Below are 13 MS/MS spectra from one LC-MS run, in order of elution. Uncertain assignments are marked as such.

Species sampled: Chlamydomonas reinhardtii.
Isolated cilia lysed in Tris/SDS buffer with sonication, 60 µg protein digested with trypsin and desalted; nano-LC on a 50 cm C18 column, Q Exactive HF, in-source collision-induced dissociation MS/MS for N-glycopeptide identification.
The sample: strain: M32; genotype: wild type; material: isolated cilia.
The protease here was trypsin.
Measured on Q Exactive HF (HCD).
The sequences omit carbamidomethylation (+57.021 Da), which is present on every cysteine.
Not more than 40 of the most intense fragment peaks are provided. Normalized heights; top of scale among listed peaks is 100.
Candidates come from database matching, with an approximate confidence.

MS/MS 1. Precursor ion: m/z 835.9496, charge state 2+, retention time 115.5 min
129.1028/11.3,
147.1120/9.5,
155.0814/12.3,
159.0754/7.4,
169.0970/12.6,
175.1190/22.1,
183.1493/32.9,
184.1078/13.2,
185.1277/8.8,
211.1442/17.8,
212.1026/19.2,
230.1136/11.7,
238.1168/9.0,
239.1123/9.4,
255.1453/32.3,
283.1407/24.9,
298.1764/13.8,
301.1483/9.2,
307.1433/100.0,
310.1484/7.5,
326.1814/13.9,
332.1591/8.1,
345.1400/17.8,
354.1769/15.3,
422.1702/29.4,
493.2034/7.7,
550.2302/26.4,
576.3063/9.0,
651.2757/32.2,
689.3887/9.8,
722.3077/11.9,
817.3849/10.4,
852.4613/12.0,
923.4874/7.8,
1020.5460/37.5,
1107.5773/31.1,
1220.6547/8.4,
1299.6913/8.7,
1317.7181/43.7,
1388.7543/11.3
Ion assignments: 175.1190 [y1], 576.3063 [y6], 689.3887 [y7], 852.4613 [y8], 923.4874 [y9], 1020.5460 [y10], 1107.5773 [y11], 1220.6547 [y12], 1317.7181 [y13], 1388.7543 [y14], 212.1026 [b3], 283.1407 [b4], 354.1769 [b5], 1299.6913 [y13-H2O], 184.1078 [a3], 255.1453 [a4], 326.1814 [a5], 230.1136 [SAA internal], 298.1764 [PIS internal], 301.1483 [SAAA internal], 332.1591 [PAY internal]
Best hit: AGT(-h2o)AAPISPAYLTSAAAR
Estimated confidence: 0.35

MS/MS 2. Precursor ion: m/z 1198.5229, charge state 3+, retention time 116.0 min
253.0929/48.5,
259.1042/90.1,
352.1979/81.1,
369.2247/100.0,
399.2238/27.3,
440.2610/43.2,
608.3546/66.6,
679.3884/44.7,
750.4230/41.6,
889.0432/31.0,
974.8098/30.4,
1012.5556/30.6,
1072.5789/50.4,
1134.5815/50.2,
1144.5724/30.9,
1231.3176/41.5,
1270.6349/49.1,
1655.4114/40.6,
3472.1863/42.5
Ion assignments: 369.2247 [y3], 440.2610 [y4], 608.3546 [y6], 679.3884 [y7], 750.4230 [y8], 259.1042 [b3], 352.1979 [y3-NH3], 253.0929 [DH internal]
Best hit: NSGVSGSISGFTVDHDEGDDDDDGAASSFAAPAAPPR picked at isotope +2
Estimated confidence: 0.60

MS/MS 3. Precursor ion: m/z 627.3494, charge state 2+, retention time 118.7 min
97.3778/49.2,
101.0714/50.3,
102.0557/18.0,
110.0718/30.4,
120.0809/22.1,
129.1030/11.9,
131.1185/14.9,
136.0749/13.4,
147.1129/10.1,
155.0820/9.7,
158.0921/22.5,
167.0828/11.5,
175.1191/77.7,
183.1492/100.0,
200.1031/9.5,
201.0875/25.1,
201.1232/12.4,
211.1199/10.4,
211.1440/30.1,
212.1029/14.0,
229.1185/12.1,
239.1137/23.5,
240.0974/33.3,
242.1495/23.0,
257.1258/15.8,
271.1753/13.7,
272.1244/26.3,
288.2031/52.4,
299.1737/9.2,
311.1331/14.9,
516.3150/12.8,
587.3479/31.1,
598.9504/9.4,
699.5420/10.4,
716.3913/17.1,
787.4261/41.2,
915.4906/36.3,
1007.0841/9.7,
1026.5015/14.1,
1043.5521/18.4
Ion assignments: 175.1191 [y1], 288.2031 [y2], 516.3150 [y4], 587.3479 [y5], 716.3913 [y6], 787.4261 [y7], 915.4906 [y8], 1043.5521 [y9], 211.1440 [b2], 158.0921 [y1-NH3], 271.1753 [y2-NH3], 183.1492 [a2], 200.1031 [QA internal], 201.0875 [AE internal], 201.1232 [VE-CO internal], 229.1185 [VE internal], 242.1495 [LQ internal], 257.1258 [QQ internal], 272.1244 [AEA internal], 101.0714 [immonium Q], 102.0557 [immonium E]
Best hit: PLQQAEAVEIR
Estimated confidence: 0.99

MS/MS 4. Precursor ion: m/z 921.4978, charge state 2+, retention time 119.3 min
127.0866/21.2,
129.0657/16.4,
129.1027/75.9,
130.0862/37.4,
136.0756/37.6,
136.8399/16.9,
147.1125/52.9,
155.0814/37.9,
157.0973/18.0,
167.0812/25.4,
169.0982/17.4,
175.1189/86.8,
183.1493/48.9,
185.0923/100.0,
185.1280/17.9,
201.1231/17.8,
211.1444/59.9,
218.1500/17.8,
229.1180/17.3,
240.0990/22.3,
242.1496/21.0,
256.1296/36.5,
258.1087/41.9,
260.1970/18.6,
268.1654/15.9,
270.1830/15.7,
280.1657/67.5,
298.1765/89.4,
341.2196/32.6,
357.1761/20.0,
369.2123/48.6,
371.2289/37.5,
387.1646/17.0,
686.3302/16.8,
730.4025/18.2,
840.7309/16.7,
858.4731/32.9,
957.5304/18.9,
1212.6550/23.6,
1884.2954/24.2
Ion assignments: 147.1125 [y1], 260.1970 [y2], 730.4025 [y6], 858.4731 [y8], 957.5304 [y9], 1212.6550 [y12], 211.1444 [b2], 298.1765 [b3], 129.1027 [y1-H2O], 130.0862 [y1-NH3], 371.2289 [y3-NH3], 280.1657 [b3-H2O], 183.1493 [a2], 270.1830 [a3], 256.1296 [GPT internal], 357.1761 [VEQ internal], 369.2123 [PSLA internal]
Best hit: LPSLAM(ox)GPTVGANVEQLK picked at isotope +1
Estimated confidence: 0.90
Protein's organism: Chlamydomonas reinhardtii

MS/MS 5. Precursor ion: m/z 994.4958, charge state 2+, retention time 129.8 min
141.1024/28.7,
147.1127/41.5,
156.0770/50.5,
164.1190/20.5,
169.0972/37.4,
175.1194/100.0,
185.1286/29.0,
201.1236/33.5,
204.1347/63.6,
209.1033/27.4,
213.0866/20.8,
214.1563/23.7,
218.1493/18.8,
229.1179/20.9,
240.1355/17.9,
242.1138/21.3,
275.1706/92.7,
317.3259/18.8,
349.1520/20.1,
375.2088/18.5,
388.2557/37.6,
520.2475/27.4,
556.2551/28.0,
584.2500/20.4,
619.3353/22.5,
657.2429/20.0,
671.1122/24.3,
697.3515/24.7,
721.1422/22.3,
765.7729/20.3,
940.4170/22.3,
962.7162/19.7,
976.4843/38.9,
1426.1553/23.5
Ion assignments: 147.1127 [y1], 204.1347 [y2], 275.1706 [y3], 388.2557 [y4], 229.1179 [b2], 584.2500 [b5], 940.4170 [b8], 520.2475 [b5-CH4SO], 201.1236 [a2], 556.2551 [a5]
Best hit: VEM(ox)AHLENFLDGQ(deam)VLAGK
Estimated confidence: 0.45
Alternative assignments: VEM(ox)AHLENFLDGQVLAGK picked at isotope +1 (prob. 0.25); VEM(ox)AHLEN(deam)FLDGQVLAGK (prob. 0.05)

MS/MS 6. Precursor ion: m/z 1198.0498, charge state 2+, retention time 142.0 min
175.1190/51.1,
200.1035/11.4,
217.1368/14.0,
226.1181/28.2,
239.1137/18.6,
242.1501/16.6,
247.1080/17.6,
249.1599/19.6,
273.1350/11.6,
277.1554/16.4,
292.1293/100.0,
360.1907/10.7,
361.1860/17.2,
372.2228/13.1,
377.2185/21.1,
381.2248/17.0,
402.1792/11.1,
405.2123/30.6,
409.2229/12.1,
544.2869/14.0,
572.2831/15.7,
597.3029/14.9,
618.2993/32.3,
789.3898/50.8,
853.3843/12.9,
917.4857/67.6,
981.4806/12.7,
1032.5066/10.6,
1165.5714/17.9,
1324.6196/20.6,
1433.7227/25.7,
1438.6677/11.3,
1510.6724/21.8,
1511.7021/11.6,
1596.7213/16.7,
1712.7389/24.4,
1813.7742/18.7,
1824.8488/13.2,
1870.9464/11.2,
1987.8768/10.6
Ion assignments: 175.1190 [y1], 361.1860 [y3], 853.3843 [y7], 981.4806 [y8], 292.1293 [b3], 405.2123 [b4], 789.3898 [y7-CH4SO], 917.4857 [y8-CH4SO], 1032.5066 [y9-CH4SO], 1324.6196 [y11-CH4SO], 1510.6724 [y13-CH4SO], 1712.7389 [y15-CH4SO], 377.2185 [a4]
Best hit: GAYLLTSDADEYDKPFM(ox)TGER
Estimated confidence: 0.90

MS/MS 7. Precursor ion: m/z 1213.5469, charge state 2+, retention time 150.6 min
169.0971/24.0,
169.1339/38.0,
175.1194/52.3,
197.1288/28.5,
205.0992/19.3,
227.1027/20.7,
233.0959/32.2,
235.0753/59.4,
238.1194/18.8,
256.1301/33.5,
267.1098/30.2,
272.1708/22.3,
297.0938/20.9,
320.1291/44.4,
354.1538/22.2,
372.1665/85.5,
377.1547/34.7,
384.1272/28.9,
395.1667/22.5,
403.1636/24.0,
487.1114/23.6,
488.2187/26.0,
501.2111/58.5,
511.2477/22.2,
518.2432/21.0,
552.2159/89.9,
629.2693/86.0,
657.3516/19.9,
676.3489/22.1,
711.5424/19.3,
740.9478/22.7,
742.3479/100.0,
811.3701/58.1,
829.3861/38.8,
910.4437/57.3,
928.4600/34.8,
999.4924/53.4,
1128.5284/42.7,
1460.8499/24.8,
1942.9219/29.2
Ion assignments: 297.0938 [y2], 384.1272 [y3], 552.2159 [y5], 372.1665 [b3], 501.2111 [b4], 629.2693 [b5], 742.3479 [b6], 829.3861 [b7], 928.4600 [b8], 999.4924 [b9], 1128.5284 [b10], 233.0959 [y2-CH4SO], 320.1291 [y3-CH4SO], 488.2187 [y5-CH4SO], 354.1538 [b3-H2O], 811.3701 [b7-H2O], 910.4437 [b8-H2O], 169.0971 [PA internal], 227.1027 [EP internal], 235.0753 [SM(ox) internal], 238.1194 [PAS-H2O internal], 256.1301 [PAS internal], 267.1098 [HE internal], 377.1547 [HEQ-H2O internal], 395.1667 [HEQ internal], 403.1636 [PASM(ox) internal]
Best hit: AYHEQLSVAEITNAAFEPASM(ox)M
Estimated confidence: 0.90
Alternative assignments: AYHEQLSVAEITNAAFEPASMM(ox) (prob. 0.10)

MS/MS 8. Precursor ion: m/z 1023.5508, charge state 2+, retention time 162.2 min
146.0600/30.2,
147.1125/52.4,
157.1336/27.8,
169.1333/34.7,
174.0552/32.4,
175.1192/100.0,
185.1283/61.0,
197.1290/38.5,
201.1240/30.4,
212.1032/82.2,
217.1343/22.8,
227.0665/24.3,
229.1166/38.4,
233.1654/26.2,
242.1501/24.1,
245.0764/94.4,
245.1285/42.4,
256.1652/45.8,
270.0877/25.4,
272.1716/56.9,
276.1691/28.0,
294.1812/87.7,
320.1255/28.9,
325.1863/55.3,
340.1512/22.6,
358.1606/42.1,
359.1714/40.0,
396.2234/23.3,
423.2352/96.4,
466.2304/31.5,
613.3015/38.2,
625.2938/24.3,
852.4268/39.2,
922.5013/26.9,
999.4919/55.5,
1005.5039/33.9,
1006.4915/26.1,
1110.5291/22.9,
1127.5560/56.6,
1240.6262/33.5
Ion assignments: 147.1125 [y1], 294.1812 [y2], 466.2304 [y4], 613.3015 [y5], 922.5013 [y8], 245.1285 [b2], 359.1714 [b3], 852.4268 [b8], 276.1691 [y2-H2O], 217.1343 [a2], 256.1652 [LAA internal], 320.1255 [FGD internal], 325.1863 [PNL internal], 396.2234 [PNLA internal], 423.2352 [AHTL internal]
Best hit: FPNLAAHTLASPVLFGDFK picked at isotope +1
Estimated confidence: 0.90

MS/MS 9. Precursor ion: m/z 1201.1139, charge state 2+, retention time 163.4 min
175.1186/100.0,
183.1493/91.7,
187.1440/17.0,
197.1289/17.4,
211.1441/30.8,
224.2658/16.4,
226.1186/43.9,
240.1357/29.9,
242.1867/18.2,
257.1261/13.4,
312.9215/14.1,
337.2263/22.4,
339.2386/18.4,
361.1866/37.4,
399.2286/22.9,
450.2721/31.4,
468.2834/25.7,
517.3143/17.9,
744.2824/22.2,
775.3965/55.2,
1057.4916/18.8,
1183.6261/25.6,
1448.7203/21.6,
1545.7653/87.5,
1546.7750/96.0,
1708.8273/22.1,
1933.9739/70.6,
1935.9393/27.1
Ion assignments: 175.1186 [y1], 1448.7203 [y12], 1545.7653 [y13], 1708.8273 [y14], 211.1441 [b2], 339.2386 [b3], 468.2834 [b4], 450.2721 [b4-H2O], 183.1493 [a2], 226.1186 [PGA internal], 242.1867 [LK internal], 1546.7750 [y13 iso1]
Best hit: PLKEPGAYPGPLTELNFWSER
Estimated confidence: 0.90

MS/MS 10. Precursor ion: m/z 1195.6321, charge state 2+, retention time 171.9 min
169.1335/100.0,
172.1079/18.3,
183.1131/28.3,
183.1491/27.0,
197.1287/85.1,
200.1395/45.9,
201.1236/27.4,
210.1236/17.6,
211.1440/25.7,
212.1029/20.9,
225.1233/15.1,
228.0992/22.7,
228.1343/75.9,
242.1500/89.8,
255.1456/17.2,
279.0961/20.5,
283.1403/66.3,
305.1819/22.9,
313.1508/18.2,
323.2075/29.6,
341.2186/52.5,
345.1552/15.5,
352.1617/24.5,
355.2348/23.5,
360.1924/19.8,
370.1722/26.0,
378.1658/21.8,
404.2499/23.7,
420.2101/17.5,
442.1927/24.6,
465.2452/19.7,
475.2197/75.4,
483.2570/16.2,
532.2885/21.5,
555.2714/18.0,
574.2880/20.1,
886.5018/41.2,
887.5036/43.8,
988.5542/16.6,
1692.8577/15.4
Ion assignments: 420.2101 [y4], 228.1343 [b2], 341.2186 [b3], 210.1236 [b2-H2O], 323.2075 [b3-H2O], 200.1395 [a2]
Best hit: QVLVPNTEIVVGDVMFLDTGDK picked at isotope +1
Estimated confidence: 0.15
Alternative assignments: QVLVPNTEVVVGDIMFLDTGDK picked at isotope +1 (prob. 0.15); PVAPAGAEAAGAGGAAAAGAAARGGRSAR (prob. 0.10)

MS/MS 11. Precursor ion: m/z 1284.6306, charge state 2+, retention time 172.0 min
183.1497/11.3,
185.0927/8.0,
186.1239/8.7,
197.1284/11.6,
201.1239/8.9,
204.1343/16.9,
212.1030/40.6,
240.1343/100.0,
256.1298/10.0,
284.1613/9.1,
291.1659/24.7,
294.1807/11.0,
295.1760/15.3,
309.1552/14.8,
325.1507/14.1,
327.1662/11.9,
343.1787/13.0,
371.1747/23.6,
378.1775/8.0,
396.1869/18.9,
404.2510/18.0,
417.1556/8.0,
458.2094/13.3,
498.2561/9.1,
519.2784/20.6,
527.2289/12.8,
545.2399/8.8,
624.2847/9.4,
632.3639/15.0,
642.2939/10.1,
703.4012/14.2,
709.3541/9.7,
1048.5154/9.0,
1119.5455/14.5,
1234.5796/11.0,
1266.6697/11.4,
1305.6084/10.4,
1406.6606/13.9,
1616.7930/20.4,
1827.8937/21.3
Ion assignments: 204.1343 [y2], 291.1659 [y3], 404.2510 [y4], 519.2784 [y5], 632.3639 [y6], 703.4012 [y7], 1048.5154 [y10], 1119.5455 [y11], 1234.5796 [y12], 1305.6084 [y13], 1406.6606 [y14], 1616.7930 [y16], 1827.8937 [y18], 240.1343 [b3], 371.1747 [b4], 458.2094 [b5], 545.2399 [b6], 642.2939 [b7], 186.1239 [y2-H2O], 527.2289 [b6-H2O], 624.2847 [b7-H2O], 343.1787 [a4], 185.0927 [SP internal], 197.1284 [PV internal], 201.1239 [LS internal], 212.1030 [PN internal], 284.1613 [SPV internal], 294.1807 [PVP internal], 309.1552 [PNP internal], 417.1556 [ACNA internal], 498.2561 [PLTAD internal]
Best hit: PAAMSSPVPNPLTADACNAALDLSGK
Estimated confidence: 0.99

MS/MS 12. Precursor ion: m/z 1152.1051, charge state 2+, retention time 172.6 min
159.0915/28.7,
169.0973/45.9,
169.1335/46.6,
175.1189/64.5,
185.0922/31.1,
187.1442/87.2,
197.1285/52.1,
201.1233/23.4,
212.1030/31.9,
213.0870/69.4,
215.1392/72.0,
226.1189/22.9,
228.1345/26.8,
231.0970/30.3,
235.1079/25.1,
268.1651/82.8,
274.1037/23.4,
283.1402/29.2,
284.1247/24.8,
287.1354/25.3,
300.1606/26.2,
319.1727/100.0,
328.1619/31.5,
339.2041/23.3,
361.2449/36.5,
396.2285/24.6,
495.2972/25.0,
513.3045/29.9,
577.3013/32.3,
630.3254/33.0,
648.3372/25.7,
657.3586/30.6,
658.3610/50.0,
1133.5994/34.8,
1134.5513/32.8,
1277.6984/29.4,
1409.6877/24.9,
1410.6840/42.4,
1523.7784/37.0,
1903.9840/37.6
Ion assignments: 175.1189 [y1], 319.1727 [y3], 1410.6840 [y14], 1523.7784 [y15], 1903.9840 [y19], 328.1619 [b5], 577.3013 [b8-H2O], 648.3372 [b9-H2O], 226.1189 [GAP internal], 228.1345 [LGG internal], 268.1651 [APV internal], 283.1402 [GGAP internal], 339.2041 [APVA internal]
Best hit: AAAGGAPVALLGGLIMQ(deam)GATFDGSR picked at isotope +1
Estimated confidence: 0.45

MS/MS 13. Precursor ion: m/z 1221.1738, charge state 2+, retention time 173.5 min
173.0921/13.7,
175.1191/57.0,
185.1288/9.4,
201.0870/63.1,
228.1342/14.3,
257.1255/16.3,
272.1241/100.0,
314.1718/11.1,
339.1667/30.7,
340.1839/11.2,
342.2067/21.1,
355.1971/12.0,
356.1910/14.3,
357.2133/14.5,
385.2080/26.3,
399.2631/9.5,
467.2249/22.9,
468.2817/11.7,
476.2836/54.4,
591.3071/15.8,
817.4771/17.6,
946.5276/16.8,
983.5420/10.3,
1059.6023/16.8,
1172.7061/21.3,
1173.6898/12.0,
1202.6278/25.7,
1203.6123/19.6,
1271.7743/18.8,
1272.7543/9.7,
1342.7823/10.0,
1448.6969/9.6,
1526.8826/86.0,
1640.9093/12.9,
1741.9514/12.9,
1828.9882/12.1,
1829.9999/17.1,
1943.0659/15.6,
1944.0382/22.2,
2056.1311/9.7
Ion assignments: 175.1191 [y1], 476.2836 [y4], 591.3071 [y5], 817.4771 [y7], 946.5276 [y8], 1059.6023 [y9], 1172.7061 [y10], 1271.7743 [y11], 1342.7823 [y12], 1526.8826 [y14], 1640.9093 [y15], 1741.9514 [y16], 1828.9882 [y17], 1943.0659 [y18], 2056.1311 [y19], 201.0870 [b2], 272.1241 [b3], 385.2080 [b4], 173.0921 [a2], 357.2133 [a4], 185.1288 [AL internal], 228.1342 [LN internal], 314.1718 [EAL internal], 355.1971 [PSAV internal], 468.2817 [PSAVL internal], 1829.9999 [y17 iso1]
Best hit: AEALLNSTNPSAVLLELLDTTVR picked at isotope +1
Estimated confidence: 0.98
Protein's organism: Chlamydomonas reinhardtii